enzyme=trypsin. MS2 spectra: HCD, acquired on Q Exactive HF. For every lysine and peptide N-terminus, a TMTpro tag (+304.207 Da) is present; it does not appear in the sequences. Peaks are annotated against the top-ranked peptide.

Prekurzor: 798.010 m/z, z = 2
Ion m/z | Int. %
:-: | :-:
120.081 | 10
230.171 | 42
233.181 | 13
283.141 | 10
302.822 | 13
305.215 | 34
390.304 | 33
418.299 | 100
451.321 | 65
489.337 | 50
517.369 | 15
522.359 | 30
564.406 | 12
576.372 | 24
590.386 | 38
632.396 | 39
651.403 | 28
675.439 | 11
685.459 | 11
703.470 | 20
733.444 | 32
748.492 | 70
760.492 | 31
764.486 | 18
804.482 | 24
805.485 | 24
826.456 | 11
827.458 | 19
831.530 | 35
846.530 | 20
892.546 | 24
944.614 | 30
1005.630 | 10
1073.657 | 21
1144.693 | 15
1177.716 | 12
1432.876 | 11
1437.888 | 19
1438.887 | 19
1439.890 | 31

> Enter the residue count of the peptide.
10 residues in total.

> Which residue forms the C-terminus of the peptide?
Lysine (K)

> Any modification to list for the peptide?
None to report.

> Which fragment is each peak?
305.215 (intact tag), 390.304 (a1), 418.299 (b1), 451.321 (y1), 489.337 (b2), 522.359 (y2), 590.386 (b3), 651.403 (y3), 685.459 (b4-H2O), 703.470 (b4), 760.492 (b5), 764.486 (y4), 831.530 (b6), 892.546 (y6), 944.614 (b7), 1005.630 (y7), 1073.657 (b8), 1144.693 (b9), 1177.716 (y9)

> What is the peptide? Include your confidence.
LATLGALEAK 0.99
Another precursor seems to contribute: LVDTLPSIK, 2+, precursor 797.51. Ions: 517.369 (b2), 564.406 (y2), 632.396 (b3), 733.444 (b4), 748.492 (y4), 846.530 (b5)